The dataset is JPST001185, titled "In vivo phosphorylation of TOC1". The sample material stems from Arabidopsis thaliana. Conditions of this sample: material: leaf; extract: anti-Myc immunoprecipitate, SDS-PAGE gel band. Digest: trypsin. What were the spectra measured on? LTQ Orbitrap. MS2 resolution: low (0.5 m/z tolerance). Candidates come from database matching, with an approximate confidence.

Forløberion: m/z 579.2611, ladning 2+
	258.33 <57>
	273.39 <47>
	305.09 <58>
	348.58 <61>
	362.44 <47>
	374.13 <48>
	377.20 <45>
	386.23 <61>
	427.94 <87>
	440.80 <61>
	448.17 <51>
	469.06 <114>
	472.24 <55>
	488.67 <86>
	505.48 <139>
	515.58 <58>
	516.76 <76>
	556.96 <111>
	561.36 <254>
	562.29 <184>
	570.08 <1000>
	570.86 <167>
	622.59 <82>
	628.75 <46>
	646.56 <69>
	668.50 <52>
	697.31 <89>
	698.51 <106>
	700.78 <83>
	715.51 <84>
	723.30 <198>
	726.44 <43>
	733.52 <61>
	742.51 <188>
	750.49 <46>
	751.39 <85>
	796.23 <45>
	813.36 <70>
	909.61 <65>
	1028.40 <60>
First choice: not identified
Observed mass: 1156.508 Da